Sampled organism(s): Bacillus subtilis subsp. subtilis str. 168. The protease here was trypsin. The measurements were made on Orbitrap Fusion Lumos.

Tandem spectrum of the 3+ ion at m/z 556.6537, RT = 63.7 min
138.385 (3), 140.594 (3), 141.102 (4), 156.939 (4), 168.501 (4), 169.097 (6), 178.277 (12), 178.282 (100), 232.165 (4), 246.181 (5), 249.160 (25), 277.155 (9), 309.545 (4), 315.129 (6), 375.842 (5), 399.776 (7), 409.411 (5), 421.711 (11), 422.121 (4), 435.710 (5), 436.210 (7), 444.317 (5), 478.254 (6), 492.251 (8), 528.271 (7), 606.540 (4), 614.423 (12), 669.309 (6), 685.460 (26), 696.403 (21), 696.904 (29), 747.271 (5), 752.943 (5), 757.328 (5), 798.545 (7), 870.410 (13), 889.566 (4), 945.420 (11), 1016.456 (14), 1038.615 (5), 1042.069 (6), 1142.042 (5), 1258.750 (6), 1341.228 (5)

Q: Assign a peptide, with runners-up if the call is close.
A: YLGGHNDLLAGLVVVK - 0.99

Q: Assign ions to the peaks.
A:
- y_2+, 246.181
- y_4+, 444.317
- y_6+, 614.423
- y_7+, 685.460
- y_8+, 798.545
- y_8++, 399.776
- y_14++, 696.403
- y_15++, 752.943
- b_2+, 277.155
- b_7+, 757.328
- b_8+, 870.410
- b_8++, 435.710
- b_9++, 492.251
- a_2+, 249.160
- y_14++ isotope, 696.904